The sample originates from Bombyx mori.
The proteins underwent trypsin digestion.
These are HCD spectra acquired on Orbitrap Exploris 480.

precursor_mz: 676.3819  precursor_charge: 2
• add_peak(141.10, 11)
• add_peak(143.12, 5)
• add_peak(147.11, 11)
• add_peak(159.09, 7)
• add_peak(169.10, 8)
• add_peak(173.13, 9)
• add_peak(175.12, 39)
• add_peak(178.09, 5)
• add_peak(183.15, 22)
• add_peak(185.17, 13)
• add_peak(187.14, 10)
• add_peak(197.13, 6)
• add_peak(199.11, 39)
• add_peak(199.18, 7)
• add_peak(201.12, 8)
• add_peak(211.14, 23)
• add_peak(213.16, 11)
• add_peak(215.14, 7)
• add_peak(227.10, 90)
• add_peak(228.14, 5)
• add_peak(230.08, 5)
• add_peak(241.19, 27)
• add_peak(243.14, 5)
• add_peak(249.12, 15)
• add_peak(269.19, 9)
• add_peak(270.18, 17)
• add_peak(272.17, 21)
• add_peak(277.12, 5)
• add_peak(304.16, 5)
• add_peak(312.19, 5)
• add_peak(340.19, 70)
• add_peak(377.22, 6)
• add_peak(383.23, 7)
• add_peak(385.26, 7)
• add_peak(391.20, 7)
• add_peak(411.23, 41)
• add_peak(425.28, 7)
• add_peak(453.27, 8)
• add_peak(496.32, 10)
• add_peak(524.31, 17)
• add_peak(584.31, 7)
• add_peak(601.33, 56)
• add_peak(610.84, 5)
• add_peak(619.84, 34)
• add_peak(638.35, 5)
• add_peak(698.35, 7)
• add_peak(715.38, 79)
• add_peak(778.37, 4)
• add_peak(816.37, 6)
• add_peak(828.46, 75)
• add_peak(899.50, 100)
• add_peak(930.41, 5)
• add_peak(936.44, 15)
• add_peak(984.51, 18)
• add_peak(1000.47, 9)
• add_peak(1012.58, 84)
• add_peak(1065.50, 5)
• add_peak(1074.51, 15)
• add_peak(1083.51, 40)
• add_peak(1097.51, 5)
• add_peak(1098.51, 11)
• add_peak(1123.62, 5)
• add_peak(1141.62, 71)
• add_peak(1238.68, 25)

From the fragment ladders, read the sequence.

The 2+ precursor ion, m/z 676.3819, has neutral mass 1350.749 Da.

y ladder, read from the C-terminal end, beginning with water plus a proton (19.018):
y1 175.12: +156.10 = R
y2 304.16: +129.04 = E
y3 391.20: +87.04 = S
y5 601.33: +210.13 = a gap that may be L/I + P (this step gives no order)
y6 715.38: +114.05 = N
y7 828.46: +113.08 = L/I
y8 899.50: +71.04 = A
y9 1012.58: +113.08 = L/I
y10 1141.62: +129.04 = E
y11 1238.68: +97.06 = P
Spacing between the final y ion and MH+: 113.08 = L/I

The b ions, taken from the N-terminus, build up from a proton (1.007):
b2 211.14: +210.13 = a gap that may be L/I + P (this step gives no order)
b3 340.19: +129.05 = E
b4 453.27: +113.08 = L/I
b5 524.31: +71.04 = A

These singly charged ions give only part of the sequence: LPELALN<gap 210.13>SER. Mass does not tell L from I, so L stands for either.

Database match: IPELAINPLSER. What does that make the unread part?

The gap of 210.13 is PL, calculated 210.137.
The peptide's calculated mass is 1350.751 Da.

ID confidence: 0.99
Labelled peaks: 173.13 is internal LS-CO, 175.12 is y_1, 183.15 is a_2, 199.11 is internal PE-CO, 201.12 is internal LS, 211.14 is b_2, 215.14 is internal EL-CO, 227.10 is internal PE, 228.14 is internal IN, 243.14 is internal EL, 304.16 is y_2, 312.19 is a_3, 340.19 is b_3, 391.20 is y_3, 411.23 is internal PELA, 425.28 is a_4, 453.27 is b_4, 496.32 is a_5, 524.31 is b_5, 584.31 is y_5-NH3, 601.33 is y_5, 610.84 is y_11-H2O^2, 619.84 is y_11^2, 638.35 is internal PELAIN, 698.35 is y_6-NH3, 715.38 is y_6, 828.46 is y_7, 899.50 is y_8, 1012.58 is y_9, 1123.62 is y_10-H2O, 1141.62 is y_10, 1238.68 is y_11